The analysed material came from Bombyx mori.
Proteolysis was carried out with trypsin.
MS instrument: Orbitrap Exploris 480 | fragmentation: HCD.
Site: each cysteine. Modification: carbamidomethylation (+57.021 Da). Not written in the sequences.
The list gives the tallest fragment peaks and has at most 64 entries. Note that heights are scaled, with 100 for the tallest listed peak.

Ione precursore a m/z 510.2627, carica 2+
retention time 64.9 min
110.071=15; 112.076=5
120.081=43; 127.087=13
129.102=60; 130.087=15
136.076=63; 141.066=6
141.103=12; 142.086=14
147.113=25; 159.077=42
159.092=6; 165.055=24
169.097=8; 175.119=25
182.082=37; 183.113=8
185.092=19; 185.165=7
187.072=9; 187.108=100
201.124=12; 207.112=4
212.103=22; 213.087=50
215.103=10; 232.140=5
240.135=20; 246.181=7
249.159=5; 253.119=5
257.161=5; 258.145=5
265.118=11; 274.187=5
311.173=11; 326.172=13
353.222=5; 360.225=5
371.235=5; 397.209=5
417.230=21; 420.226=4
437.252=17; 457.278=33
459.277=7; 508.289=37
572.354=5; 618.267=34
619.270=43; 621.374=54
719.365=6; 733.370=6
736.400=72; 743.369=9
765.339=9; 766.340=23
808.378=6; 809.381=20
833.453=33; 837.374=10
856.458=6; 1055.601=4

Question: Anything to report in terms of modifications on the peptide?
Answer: No, nothing to report.

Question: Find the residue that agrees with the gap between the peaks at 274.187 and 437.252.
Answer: Taking the difference yields 163.065, in agreement with tyrosine (Y), residue mass 163.063.

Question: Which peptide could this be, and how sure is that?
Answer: DAPDLAYVR
Match confidence: high, 99%

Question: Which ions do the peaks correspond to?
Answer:
imm Y: 136.076
a2: 159.077
y1: 175.119
b2: 187.072
y2-NH3: 257.161
y2: 274.187
int(PDL): 326.172
int(APDL): 397.209
y7++: 417.230
y3-NH3: 420.226
y3: 437.252
y4: 508.289
y5: 621.374
y6: 736.400
y7: 833.453

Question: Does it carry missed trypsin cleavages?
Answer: Zero missed sites.